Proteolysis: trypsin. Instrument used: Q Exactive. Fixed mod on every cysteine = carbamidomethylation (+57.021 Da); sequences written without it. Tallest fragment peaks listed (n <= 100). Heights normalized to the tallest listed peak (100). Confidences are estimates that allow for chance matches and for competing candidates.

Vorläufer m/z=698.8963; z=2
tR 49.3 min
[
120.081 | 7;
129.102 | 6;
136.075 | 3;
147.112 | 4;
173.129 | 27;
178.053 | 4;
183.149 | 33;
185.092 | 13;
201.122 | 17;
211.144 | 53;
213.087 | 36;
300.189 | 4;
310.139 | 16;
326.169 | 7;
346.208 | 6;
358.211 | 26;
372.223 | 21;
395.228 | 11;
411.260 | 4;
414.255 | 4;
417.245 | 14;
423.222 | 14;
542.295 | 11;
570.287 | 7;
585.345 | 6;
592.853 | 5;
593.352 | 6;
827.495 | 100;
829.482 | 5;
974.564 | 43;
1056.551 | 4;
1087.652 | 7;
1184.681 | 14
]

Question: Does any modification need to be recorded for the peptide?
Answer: No, none.

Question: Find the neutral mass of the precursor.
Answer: Using (m/z − 1.00728) × 2, the mass is 1395.778 Da.

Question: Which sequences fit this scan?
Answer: PDPLFPTLVAGAAK (firm)

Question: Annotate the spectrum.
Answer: 120.081 is F immonium, 129.102 is y1-H2O, 147.112 is y1, 183.149 is int PL-CO, 185.092 is a2, 201.122 is y2-NH3, 211.144 is int PL, 213.087 is b2, 310.139 is b3, 326.169 is int DPL, 346.208 is y4, 358.211 is int PLF, 395.228 is a4, 411.260 is int PTLV, 414.255 is y9^2+, 417.245 is y5, 423.222 is b4, 542.295 is a5, 570.287 is b5, 592.853 is y12^2+, 593.352 is y12^2+ M+1, 827.495 is y9, 974.564 is y10, 1087.652 is y11

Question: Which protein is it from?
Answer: Acyl-CoA synthetase (RAM_03805, A0A9R0U663), residues 2 to 15.